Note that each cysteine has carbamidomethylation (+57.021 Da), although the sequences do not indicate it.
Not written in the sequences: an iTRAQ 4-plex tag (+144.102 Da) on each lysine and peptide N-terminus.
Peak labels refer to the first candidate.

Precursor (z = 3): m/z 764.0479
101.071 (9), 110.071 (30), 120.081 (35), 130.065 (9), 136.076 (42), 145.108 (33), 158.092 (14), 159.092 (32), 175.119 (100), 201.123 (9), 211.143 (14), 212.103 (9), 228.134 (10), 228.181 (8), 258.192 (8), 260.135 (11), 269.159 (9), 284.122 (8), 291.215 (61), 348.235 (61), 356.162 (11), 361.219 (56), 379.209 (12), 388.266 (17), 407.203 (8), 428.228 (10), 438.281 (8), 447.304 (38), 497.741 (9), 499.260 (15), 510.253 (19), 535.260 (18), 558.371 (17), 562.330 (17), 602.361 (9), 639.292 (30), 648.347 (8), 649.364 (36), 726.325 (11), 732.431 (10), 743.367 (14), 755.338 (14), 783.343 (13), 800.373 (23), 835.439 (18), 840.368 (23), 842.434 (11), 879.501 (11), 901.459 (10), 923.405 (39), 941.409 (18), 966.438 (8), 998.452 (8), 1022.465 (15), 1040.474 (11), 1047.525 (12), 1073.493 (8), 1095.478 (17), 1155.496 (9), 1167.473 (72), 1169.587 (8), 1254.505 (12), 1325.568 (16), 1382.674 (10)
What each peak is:
- imm(F), 120.081
- tag ion, 145.108
- imm(W), 159.092
- y1, 291.215
- y2, 348.235
- b2, 379.209
- y3, 447.304
- b3, 510.253
- y4, 562.330
- b4, 639.292
- y5, 649.364
- b5, 726.325
- b6, 783.343
- y6, 835.439
- b7, 840.368
- b8-H2O, 923.405
- b8, 941.409
- b9-H2O, 1022.465
- b9, 1040.474
Top candidate: SFMESGGTVLSTNWSDVGK (99%)
PTMs: only the fixed ones
Formula: C94[13C]6H156N24[15N]2O33S
Monoisotopic mass: 2289.1191 Da
Explained intensity: 41%
Observed mass: 2289.122 Da
Stretches of unproven order: S1-F2, L10-N13

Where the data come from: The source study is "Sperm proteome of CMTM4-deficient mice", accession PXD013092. This one is from Mus musculus. The sample: material: sperm; itraq mix: Cmtm4 knockout and wild type. The protease here was trypsin. The experiment used Q Exactive as its mass spectrometer.